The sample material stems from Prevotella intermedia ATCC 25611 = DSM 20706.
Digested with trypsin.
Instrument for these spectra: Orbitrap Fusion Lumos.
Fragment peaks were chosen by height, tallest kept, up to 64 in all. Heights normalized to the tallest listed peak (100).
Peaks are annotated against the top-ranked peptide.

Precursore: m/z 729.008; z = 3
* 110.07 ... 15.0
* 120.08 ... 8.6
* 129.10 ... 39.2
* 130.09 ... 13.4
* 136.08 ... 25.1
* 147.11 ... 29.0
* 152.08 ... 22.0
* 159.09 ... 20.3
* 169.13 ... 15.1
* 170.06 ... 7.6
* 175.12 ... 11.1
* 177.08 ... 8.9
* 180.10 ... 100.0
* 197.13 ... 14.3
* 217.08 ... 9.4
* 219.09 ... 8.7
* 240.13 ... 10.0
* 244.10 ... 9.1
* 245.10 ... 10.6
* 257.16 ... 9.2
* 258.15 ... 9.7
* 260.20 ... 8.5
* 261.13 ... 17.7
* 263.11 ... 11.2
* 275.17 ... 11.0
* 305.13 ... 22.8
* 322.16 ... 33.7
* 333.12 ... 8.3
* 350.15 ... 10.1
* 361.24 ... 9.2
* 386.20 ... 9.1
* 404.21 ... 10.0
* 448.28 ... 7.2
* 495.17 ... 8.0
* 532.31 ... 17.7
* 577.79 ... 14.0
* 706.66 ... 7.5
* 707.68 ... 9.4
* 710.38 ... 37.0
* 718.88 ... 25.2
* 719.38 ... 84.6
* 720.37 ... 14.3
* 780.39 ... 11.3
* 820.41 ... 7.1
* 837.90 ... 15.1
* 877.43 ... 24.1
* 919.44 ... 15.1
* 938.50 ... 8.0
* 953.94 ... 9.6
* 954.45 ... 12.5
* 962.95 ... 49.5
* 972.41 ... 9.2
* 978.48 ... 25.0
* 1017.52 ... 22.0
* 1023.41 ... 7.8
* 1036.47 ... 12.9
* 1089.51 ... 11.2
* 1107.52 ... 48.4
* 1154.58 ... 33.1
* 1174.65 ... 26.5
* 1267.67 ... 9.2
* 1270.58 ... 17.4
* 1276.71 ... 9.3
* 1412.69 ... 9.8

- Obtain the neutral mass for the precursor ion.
  It is 2184.002 Da, since (m/z − 1.00728) × 3 gives that value.

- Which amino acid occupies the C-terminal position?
  Residue: lysine (K).

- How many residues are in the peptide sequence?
  17 residues long.

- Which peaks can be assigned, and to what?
  147.11	y1 +K
275.17	y2 +Q
404.21	y3 +E
532.31	y4 +K
1017.52	y8
1154.58	y9 +H
577.79	y9^2+
1267.67	y10 +I
780.39	y12^2+ +EY
837.90	y13^2+ +D
919.44	y14^2+ +Y
962.95	y15^2+ +S
1036.47	y16^2+ +M[+15.9949]
261.13	b2 +LM[+15.9949]
129.10	y1-18
130.09	y1-17
257.16	y2-18
258.15	y2-17
386.20	y3-18
953.94	y15-18^2+
954.45	y15-17^2+
197.13	b2-64
707.68	precursor-64^3+
495.17	internal SYDE
110.07	imm(H)
136.08	imm(Y)

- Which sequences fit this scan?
  LM[+15.9949]SYDEYIHDEQIKEQK
Assignment confidence: 0.99